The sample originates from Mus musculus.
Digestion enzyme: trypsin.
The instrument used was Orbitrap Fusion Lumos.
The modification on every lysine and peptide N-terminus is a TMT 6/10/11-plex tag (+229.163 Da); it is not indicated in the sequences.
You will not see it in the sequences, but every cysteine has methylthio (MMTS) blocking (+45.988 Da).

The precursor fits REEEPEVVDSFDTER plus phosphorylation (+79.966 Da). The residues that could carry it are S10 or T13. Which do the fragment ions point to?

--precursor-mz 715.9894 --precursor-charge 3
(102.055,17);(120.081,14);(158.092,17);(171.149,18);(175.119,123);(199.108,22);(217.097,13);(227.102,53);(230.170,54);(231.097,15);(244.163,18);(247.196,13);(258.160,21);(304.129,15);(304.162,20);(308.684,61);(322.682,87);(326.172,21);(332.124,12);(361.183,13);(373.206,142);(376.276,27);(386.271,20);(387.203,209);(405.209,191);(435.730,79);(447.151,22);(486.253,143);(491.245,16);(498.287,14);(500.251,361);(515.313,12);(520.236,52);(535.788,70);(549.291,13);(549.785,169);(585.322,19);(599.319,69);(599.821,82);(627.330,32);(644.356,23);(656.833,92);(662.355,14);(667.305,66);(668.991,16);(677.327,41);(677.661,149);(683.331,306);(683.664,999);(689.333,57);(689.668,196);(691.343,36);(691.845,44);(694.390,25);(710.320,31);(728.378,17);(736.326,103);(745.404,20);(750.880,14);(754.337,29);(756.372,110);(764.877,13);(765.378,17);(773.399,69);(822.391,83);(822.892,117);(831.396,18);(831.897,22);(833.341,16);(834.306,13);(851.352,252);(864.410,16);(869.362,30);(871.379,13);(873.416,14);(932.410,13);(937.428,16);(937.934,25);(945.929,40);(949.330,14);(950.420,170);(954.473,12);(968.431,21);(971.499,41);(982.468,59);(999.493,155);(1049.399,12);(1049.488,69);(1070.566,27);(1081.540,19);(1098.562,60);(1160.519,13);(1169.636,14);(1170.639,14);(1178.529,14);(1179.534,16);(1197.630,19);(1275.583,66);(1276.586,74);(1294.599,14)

A fit to y3 at 405.209, y4 at 520.236 and y5 at 667.305 is obtained with S10 and not with T13. It sits on S10: REEEPEVVDS(ph)FDTER.

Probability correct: 99%
Annotated peaks:
175.12: y1 +R
304.16: y2 +E
405.21: y3 +T
520.24: y4 +D
667.31: y5 +F
834.31: y6 +S(ph)
949.33: y7 +D
386.27: b1 +R
515.31: b2 +E
258.16: b2 2+
644.36: b3 +E
322.68: b3 2+
773.40: b4 +E
387.20: b4 2+
435.73: b5 2+ +P
999.49: b6 +E
500.25: b6 2+
1098.56: b7 +V
549.79: b7 2+
1197.63: b8 +V
599.32: b8 2+
656.83: b9 2+ +D
871.38: b12 2+ +S(ph)FD
158.09: y1-NH3
736.33: y6-H3PO4
851.35: y7-H3PO4
950.42: y8-H3PO4
1049.49: y9-H3PO4
1178.53: y10-H3PO4
1275.58: y11-H3PO4
498.29: b2-NH3
627.33: b3-NH3
756.37: b4-NH3
982.47: b6-NH3
491.25: b6-H2O 2+
1081.54: b7-NH3
691.34: b10-H3PO4 2+
764.88: b11-H3PO4 2+
822.39: b12-H3PO4 2+
937.43: b14-H3PO4 2+
745.40: a4
971.50: a6
1070.57: a7
1169.64: a8
683.33: parent-H3PO4 3+
710.32: parent-NH3 3+
199.11: internal EP-CO
227.10: internal EP
231.10: internal TE
326.17: internal PEV
102.06: imm. E
120.08: imm. F
230.17: intact tag
599.82: b8 2+ iso1
691.85: b10-H3PO4 2+ iso1
765.38: b11-H3PO4 2+ iso1
822.89: b12-H3PO4 2+ iso1
937.93: b14-H3PO4 2+ iso1
1170.64: a8 iso1
1179.53: y10-H3PO4 iso1
1276.59: y11-H3PO4 iso1